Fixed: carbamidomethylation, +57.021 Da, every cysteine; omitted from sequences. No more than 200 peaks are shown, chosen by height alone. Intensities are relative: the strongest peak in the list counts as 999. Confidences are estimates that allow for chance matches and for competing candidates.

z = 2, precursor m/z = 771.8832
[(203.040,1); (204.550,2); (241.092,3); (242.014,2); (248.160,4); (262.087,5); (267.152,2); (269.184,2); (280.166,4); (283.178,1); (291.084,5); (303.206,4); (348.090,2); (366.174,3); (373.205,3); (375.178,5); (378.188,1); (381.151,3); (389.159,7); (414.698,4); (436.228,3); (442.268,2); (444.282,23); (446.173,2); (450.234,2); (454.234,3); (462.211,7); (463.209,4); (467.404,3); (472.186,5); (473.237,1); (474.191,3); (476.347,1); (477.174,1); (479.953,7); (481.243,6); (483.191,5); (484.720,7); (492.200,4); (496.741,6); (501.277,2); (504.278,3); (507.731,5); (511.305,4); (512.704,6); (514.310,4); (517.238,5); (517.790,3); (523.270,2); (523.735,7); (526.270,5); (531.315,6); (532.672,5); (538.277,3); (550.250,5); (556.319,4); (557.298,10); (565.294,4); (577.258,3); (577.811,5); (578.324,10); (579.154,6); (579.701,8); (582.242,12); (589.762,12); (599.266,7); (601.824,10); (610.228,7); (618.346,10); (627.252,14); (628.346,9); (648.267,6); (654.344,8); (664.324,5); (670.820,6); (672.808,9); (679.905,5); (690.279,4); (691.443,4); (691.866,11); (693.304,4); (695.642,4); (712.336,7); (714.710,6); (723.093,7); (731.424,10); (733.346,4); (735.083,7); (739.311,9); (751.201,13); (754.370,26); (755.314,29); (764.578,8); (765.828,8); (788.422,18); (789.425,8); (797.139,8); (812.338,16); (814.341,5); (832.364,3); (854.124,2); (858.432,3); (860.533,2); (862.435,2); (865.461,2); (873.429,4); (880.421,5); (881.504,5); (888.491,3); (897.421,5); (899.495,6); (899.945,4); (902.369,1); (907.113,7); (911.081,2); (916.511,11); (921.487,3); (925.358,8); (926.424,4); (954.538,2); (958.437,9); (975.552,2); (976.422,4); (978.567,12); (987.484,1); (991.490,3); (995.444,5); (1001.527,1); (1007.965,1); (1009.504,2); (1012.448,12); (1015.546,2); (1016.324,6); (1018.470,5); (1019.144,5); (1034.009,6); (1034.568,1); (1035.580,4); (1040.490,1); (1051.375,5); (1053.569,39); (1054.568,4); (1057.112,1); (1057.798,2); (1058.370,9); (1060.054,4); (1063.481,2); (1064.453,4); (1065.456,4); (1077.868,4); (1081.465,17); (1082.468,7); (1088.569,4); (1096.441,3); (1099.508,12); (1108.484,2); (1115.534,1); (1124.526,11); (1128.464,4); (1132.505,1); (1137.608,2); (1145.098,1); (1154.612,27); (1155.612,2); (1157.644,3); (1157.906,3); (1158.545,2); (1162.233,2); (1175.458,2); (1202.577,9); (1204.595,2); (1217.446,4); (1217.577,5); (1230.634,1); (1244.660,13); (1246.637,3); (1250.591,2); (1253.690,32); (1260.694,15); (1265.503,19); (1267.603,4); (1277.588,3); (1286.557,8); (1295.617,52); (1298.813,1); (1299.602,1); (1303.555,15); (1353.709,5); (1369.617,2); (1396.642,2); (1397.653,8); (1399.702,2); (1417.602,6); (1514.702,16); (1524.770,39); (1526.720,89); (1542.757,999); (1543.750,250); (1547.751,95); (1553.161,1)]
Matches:
  CEVTHQGLSSPVTK, secure, 99%
Mods: only the fixed ones
Elemental formula: C64H107N19O23S
Calculated mass: 1541.7508 Da
Intensity explained: 61%
Bonds covered: 12 of 13
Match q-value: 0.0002
Measured neutral mass: 1541.752 Da
Peptide ends: one end was not made by the enzyme
Residues the ladder does not order: P11-V12
Assigned peaks:
m/z 1542.757: precursor
m/z 1543.750: precursor iso1
m/z 1295.617: b12
m/z 1053.569: y10
m/z 1253.690: y12
m/z 755.314: b6
m/z 1154.612: y11
m/z 444.282: y4
m/z 1081.465: b10-H2O
m/z 812.338: b7
m/z 627.252: b5
m/z 1012.448: b9
m/z 589.762: b11-H2O^2
m/z 916.511: y9
m/z 691.866: y13^2
m/z 618.346: y6
m/z 731.424: y7
m/z 1082.468: b10-H2O iso1
m/z 899.495: y9-NH3
m/z 531.315: y5
m/z 472.186: b4-H2O
m/z 262.087: a2
m/z 550.250: b10^2
m/z 577.811: y11^2
m/z 1267.603: a12
m/z 248.160: y2
m/z 1054.568: y10 iso1
m/z 1277.588: b12-H2O
m/z 1155.612: y11 iso1
m/z 1396.642: b13
m/z 1137.608: y11-NH3

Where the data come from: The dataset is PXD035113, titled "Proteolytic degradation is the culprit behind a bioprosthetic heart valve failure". This one is from Homo sapiens. Leaflet tissue homogenised in T-PER with protease inhibitors, acetone precipitation, urea, DTT/iodoacetamide, trypsin digestion, C18 ZipTip desalting; nanoUHPLC C18 (Bruker Fifteen column), timsTOF Pro DDA-PASEF, positive mode. Digestion: trypsin.